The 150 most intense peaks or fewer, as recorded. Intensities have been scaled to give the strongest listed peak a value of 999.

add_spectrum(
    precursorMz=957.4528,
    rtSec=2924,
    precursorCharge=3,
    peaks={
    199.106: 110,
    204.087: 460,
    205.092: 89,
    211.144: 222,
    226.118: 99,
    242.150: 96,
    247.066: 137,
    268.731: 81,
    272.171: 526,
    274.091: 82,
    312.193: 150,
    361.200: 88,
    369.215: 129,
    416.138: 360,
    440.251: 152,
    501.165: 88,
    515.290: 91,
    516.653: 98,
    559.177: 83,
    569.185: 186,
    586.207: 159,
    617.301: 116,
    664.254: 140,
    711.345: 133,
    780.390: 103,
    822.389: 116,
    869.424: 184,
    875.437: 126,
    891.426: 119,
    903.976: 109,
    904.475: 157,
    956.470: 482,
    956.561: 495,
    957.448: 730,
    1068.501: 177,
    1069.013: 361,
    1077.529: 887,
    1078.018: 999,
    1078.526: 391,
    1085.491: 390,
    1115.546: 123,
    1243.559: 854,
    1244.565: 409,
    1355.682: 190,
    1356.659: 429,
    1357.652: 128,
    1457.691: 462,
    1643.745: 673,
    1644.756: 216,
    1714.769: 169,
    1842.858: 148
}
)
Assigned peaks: 211.144 int IP, 272.171 y2, 312.193 int TIP, 416.138 b4, 440.251 int PLTGA, 586.207 b6-H2O, 711.345 y7, 822.389 y17^2, 869.424 y9, 957.448 precursor^3, 1068.501 b11-NH3, 1069.013 y23-NH3^2, 1077.529 y23^2, 1085.491 b11, 1243.559 y13, 1244.565 y13 13C, 1356.659 y14, 1357.652 y14 13C, 1457.691 y15, 1643.745 y17, 1644.756 y17 13C, 1714.769 y18, 1842.858 y20
Ranking:
* ANDDSTIPLTGAAGETLGTSEGTSAGSHPR - probable, 90%
PTMs: none; Monoisotopic mass: 2869.3326 Da; Precursor mass error: +1.4 ppm; Share of listed intensity explained: 59%; Backbone bonds with an ion: 12 of 29; Neutral mass: 2869.337 Da

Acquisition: Organism(s): Homo sapiens. Conditions of this sample: strain: SW1710; material: cultured cells; genotype: empty vector control; health: urothelial carcinoma; medium: DMEM GlutaMAX with 10% fetal calf serum. Digest: trypsin. The fragmentation method was HCD, and the measurements were made on Q Exactive.